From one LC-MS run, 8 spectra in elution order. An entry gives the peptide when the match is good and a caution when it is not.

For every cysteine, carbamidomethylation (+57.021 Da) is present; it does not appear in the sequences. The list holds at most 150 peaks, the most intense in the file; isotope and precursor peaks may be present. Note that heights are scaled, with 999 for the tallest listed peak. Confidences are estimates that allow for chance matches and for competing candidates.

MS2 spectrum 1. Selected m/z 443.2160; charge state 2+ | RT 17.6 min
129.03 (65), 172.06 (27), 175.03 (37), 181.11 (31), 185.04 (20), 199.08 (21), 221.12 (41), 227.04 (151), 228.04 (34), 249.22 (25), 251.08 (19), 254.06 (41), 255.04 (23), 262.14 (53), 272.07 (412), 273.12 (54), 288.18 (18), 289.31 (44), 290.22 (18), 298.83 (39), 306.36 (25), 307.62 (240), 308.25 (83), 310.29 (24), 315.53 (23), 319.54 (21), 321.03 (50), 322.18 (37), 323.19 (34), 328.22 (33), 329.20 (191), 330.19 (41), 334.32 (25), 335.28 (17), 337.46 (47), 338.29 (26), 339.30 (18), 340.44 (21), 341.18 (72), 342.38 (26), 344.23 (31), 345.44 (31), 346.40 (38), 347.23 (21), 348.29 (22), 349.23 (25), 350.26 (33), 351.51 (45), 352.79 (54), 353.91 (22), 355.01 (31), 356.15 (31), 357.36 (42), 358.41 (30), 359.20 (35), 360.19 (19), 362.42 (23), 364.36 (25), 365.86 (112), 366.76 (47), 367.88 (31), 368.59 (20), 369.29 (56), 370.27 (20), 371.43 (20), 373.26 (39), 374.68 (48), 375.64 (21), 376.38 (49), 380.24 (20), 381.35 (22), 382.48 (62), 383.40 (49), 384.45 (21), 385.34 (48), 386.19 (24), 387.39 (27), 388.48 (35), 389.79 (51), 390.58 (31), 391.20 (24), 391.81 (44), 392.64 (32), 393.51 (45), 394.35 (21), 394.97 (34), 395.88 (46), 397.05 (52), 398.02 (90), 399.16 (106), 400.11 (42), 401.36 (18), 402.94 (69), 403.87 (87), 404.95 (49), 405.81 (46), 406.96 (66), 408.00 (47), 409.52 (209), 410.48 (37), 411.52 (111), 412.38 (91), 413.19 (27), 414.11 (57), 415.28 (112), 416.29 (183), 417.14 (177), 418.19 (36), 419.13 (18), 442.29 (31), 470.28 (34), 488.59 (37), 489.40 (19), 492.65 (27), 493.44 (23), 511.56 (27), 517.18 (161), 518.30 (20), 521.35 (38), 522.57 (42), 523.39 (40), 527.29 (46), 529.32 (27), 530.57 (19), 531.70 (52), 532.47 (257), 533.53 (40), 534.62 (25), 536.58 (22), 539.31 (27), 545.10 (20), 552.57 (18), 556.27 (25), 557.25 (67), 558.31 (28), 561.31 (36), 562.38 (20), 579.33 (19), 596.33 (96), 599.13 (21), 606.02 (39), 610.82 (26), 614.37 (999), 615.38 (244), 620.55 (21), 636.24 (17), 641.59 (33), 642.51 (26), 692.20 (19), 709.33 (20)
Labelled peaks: 272.07 is y2; 369.29 is y3; 185.04 is b2; 517.18 is b6; 614.37 is b7; 596.33 is b7-H2O; 370.27 is y3 isotope; 518.30 is b6 isotope; 615.38 is b7 isotope
Top candidate: SPGGMSPPR, probability 35%

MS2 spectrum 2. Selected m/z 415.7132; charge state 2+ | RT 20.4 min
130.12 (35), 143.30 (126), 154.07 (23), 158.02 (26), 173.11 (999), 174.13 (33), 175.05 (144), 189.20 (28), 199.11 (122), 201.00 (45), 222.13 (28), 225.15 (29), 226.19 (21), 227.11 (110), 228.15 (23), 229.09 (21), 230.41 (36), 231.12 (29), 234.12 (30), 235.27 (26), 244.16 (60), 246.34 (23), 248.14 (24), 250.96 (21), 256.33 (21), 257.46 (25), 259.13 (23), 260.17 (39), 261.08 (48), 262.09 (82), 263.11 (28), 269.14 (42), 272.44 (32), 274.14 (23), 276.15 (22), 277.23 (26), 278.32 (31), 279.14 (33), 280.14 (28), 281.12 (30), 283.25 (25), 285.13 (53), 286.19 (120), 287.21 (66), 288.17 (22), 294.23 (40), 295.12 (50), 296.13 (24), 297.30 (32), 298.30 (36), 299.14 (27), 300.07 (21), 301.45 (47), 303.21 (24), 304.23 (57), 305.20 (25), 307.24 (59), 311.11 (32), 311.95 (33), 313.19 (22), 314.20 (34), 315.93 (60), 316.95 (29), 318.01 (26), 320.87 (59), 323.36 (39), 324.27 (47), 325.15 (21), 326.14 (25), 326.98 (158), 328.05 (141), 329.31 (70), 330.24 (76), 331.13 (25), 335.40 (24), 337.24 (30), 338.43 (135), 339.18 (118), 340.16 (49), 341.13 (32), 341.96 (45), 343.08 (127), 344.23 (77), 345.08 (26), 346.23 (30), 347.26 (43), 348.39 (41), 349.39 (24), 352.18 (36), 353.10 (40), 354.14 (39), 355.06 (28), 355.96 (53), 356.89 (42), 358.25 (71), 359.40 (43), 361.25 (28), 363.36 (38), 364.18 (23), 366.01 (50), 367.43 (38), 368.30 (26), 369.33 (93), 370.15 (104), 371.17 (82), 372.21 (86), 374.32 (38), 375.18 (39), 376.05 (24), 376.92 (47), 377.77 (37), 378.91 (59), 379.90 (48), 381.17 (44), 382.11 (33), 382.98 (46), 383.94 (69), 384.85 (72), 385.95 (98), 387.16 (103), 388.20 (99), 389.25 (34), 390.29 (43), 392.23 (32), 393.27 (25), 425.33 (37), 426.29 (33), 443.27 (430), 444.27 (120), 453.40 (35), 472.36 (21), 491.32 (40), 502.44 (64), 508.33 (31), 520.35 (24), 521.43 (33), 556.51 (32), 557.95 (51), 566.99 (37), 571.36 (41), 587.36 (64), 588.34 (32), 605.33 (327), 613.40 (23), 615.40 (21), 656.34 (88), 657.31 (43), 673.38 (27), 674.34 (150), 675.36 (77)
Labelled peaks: nothing assigned
Top candidate: no confident match

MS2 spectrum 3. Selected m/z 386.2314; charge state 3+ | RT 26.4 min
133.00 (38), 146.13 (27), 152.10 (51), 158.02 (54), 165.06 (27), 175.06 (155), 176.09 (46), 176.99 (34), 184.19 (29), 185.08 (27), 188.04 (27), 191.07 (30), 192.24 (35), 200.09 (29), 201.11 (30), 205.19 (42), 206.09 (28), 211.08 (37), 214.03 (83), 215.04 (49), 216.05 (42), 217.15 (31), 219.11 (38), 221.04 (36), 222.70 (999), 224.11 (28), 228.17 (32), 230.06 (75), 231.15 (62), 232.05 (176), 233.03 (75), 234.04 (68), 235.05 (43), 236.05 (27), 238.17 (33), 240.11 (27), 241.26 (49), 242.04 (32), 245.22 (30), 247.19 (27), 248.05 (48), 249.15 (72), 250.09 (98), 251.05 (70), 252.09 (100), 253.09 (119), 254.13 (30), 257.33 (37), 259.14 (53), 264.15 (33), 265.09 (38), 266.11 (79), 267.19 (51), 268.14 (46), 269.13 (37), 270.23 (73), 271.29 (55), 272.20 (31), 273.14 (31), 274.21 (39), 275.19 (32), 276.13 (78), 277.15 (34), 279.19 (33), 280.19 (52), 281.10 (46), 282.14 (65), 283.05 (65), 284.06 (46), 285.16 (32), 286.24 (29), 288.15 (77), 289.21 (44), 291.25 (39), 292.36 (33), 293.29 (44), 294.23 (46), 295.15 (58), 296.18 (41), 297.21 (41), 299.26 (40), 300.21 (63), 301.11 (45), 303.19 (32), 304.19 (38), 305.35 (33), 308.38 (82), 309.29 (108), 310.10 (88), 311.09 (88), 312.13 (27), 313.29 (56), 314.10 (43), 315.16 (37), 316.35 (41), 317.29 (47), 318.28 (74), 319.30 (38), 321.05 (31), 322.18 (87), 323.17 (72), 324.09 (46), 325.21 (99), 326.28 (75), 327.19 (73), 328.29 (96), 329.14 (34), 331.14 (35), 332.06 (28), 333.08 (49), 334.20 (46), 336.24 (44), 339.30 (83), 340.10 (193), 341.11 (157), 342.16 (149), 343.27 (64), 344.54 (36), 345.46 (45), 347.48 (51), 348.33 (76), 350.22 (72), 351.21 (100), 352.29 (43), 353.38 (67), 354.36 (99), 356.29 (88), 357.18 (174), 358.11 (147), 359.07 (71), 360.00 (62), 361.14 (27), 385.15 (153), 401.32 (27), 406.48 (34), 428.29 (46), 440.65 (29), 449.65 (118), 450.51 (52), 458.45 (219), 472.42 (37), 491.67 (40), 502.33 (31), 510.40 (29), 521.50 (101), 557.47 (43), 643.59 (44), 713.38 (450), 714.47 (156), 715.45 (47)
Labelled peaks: nothing assigned
Top candidate: unidentified

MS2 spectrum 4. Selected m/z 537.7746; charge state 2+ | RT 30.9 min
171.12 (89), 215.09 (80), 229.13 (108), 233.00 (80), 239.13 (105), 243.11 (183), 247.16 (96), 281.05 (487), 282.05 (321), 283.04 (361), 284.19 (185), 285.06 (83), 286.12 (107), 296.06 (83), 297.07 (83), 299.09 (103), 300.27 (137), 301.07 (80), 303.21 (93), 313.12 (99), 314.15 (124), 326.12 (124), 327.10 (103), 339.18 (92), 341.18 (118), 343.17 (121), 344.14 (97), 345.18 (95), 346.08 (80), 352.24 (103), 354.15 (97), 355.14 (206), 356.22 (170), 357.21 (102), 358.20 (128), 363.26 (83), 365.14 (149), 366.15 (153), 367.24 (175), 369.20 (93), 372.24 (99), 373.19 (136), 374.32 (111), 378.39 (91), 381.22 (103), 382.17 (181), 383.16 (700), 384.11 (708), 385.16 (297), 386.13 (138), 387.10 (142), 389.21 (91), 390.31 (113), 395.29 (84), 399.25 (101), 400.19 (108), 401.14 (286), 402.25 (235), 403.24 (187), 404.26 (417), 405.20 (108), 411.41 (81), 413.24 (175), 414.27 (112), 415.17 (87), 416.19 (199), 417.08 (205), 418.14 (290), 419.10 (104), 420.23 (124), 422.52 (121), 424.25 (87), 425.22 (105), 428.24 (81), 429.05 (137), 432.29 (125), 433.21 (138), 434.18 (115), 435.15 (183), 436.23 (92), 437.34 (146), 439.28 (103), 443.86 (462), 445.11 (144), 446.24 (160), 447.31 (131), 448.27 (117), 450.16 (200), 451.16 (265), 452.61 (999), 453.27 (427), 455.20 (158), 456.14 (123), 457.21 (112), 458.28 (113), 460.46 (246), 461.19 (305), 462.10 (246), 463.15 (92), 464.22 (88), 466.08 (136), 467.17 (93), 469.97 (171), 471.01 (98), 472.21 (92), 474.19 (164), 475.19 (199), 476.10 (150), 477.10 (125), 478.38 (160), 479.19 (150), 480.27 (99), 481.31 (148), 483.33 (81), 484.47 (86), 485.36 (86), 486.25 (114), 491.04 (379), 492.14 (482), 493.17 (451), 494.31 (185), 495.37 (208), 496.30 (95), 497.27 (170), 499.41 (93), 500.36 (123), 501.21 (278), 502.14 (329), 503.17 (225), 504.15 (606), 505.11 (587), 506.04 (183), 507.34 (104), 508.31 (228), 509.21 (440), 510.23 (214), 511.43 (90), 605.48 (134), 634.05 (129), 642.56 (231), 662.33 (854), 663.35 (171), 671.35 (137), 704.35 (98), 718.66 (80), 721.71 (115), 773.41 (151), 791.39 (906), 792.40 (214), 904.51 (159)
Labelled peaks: 303.21 is y2; 404.26 is y3; 662.33 is y5; 791.39 is y6; 904.51 is y7; 452.61 is y7++; 509.21 is y8++; 171.12 is b2; 413.24 is b4; 671.35 is b6; 405.20 is y3 isotope; 663.35 is y5 isotope; 792.40 is y6 isotope
Top candidate: GLIEEETQR, probability 60%

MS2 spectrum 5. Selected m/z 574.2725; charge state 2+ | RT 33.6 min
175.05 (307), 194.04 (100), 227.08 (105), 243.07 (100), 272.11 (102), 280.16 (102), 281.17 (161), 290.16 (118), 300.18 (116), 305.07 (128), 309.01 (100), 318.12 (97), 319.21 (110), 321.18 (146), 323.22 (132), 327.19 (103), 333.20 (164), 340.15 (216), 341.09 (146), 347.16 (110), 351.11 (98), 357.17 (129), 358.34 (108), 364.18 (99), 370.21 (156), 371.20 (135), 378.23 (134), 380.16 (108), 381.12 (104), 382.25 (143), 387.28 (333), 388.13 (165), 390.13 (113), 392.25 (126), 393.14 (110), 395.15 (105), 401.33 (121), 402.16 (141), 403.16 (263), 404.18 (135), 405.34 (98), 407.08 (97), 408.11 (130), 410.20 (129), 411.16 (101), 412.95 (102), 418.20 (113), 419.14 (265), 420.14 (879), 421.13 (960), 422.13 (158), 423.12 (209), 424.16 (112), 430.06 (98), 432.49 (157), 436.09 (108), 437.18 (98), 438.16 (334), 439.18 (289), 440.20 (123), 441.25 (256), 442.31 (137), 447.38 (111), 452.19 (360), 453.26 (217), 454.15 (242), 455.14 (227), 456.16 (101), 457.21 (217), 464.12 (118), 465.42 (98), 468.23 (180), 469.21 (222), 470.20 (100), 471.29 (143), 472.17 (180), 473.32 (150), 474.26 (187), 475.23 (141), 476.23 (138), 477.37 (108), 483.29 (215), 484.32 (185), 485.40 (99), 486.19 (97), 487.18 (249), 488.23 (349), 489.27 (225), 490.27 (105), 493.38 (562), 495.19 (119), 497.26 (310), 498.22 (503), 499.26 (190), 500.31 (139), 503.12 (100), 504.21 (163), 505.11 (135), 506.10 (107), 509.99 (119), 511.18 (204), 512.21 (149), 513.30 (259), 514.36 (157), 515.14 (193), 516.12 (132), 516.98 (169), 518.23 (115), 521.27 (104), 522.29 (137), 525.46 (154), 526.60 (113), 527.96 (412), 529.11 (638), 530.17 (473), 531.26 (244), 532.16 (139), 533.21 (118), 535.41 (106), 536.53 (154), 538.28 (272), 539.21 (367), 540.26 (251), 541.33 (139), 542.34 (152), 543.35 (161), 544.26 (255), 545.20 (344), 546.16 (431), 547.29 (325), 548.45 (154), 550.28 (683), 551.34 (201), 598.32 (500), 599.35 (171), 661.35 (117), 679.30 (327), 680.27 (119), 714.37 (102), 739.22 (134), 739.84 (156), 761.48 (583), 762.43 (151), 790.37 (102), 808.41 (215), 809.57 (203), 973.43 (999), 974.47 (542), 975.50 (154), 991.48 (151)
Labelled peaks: nothing assigned
Top candidate: unknown

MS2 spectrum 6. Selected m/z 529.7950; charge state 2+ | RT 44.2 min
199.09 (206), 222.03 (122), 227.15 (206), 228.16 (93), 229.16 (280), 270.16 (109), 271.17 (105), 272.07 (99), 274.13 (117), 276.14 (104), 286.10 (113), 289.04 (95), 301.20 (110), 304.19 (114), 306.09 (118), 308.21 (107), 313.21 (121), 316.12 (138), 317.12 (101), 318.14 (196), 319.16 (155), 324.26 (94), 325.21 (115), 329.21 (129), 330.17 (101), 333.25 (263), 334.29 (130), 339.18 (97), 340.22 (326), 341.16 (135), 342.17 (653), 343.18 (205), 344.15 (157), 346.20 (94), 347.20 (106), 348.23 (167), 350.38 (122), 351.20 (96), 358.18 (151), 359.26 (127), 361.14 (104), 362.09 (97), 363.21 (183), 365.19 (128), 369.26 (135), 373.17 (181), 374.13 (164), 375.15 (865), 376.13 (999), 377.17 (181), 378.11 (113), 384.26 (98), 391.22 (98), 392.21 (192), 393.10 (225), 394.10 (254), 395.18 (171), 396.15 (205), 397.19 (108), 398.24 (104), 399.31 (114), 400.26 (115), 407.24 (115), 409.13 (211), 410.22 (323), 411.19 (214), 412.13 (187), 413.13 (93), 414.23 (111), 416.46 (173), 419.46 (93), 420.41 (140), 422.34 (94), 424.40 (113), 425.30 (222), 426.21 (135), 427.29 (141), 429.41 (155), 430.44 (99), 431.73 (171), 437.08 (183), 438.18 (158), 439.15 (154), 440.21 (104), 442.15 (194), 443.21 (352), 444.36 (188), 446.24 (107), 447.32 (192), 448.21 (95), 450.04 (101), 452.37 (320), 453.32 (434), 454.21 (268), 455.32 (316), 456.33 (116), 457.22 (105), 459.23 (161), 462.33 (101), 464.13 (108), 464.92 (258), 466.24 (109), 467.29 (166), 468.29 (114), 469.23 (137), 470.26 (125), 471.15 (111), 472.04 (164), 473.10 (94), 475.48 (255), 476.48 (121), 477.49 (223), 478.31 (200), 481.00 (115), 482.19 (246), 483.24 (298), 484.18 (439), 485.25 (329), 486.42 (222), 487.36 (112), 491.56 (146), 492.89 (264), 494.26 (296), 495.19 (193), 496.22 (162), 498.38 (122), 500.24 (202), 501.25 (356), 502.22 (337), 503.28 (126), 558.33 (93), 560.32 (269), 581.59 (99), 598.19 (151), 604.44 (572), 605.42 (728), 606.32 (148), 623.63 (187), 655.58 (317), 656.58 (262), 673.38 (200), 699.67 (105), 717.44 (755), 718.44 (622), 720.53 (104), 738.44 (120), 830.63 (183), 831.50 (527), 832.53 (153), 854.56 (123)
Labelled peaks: 333.25 is y3; 446.24 is y4; 604.44 is y6; 717.44 is y7; 830.63 is y8; 229.16 is b2; 342.17 is b3; 455.32 is b4; 854.56 is b8; 324.26 is b3-H2O; 325.21 is b3-NH3; 427.29 is a4; 456.33 is b4 isotope
Top candidate: NNILASLKGE, probability 65%

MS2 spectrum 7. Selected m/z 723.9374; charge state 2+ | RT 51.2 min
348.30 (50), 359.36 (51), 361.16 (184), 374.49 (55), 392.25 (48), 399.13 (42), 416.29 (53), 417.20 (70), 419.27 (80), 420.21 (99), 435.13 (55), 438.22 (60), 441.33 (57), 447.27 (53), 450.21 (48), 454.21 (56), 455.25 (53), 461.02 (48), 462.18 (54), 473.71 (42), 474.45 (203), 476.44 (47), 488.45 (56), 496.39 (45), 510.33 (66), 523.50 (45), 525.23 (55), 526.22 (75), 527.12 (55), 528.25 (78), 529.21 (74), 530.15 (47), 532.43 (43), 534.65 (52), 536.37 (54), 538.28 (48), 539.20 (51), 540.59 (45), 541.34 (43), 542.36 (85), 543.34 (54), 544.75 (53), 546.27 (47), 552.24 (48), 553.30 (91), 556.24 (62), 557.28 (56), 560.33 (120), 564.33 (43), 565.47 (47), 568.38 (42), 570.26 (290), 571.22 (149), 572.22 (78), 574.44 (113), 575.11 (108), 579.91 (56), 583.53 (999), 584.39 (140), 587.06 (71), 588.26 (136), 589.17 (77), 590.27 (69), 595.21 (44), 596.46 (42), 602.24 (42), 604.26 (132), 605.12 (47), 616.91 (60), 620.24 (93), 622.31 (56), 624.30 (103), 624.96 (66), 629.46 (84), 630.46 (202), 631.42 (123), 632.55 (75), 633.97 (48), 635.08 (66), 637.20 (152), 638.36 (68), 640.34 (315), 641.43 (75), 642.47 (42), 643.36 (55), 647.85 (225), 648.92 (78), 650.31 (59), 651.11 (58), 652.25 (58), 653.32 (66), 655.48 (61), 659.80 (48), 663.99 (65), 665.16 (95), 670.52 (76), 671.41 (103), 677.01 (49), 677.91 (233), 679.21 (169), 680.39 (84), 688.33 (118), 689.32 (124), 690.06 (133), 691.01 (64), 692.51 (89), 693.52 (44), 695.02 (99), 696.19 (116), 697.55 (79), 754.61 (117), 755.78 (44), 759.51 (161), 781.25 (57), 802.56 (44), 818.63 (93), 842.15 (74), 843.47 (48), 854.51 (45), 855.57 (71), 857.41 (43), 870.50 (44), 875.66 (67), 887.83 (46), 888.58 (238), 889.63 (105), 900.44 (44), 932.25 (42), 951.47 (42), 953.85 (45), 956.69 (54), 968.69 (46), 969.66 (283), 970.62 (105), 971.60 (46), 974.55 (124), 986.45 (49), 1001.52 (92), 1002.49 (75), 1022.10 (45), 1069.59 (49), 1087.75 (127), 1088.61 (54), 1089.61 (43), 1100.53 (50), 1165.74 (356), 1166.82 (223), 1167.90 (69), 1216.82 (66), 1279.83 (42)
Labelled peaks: 359.36 is y3; 640.34 is y6; 754.61 is y7; 855.57 is y8; 969.66 is y9; 1165.74 is y11; 583.53 is y11++; 361.16 is b4-H2O; 574.44 is b6-H2O; 641.43 is y6 isotope; 755.78 is y7 isotope; 970.62 is y9 isotope; 1166.82 is y11 isotope
Top candidate: APLPVNTNPAILVK, probability 95%
Stretches of unproven order: A1-L3, P4-V5, P9-I11, L12-K14

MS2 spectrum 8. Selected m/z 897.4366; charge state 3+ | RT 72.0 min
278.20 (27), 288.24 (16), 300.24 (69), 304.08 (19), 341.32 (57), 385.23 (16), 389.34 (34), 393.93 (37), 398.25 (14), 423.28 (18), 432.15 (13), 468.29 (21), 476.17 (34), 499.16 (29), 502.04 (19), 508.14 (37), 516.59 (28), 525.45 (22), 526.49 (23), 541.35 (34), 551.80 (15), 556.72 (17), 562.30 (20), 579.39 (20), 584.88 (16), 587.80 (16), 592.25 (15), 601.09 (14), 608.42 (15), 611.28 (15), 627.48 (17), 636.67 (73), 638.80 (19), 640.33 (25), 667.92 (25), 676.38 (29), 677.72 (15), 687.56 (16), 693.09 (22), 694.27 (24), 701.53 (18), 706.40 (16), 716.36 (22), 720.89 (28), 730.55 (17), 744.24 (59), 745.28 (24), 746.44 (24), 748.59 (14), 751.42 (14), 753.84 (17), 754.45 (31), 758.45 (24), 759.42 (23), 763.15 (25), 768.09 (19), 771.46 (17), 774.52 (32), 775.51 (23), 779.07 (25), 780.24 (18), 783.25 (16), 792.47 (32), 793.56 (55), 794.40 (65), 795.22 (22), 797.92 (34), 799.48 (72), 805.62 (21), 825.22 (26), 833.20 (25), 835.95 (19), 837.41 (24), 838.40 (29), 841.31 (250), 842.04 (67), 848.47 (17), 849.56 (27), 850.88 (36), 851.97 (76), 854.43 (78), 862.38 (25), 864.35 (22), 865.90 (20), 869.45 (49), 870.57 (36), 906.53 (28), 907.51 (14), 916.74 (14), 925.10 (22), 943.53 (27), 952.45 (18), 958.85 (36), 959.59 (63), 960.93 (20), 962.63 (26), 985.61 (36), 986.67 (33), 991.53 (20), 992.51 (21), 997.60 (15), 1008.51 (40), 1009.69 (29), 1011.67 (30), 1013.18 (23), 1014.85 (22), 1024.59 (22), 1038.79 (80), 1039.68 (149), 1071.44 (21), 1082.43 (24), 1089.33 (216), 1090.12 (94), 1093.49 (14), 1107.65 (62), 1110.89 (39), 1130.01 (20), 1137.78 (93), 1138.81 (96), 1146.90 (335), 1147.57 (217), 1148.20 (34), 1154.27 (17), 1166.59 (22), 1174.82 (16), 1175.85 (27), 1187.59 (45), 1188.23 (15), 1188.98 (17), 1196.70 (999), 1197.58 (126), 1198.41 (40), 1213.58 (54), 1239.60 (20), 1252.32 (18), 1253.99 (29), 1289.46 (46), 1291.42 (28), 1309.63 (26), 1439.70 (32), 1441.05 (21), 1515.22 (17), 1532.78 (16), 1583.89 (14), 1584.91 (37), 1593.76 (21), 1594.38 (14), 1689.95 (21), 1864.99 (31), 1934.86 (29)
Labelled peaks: nothing assigned
Top candidate: unknown

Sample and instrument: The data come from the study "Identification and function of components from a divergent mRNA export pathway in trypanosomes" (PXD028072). The sample is from Trypanosoma cruzi Dm28c. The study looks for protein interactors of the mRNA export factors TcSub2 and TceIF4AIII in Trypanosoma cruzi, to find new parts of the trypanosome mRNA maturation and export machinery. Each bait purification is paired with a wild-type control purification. Conditions of this sample: strain: Dm28c; genotype: wild type. The proteins underwent trypsin digestion. The spectra were recorded on LTQ Orbitrap XL ETD. MS2 resolution: low (0.5 m/z tolerance).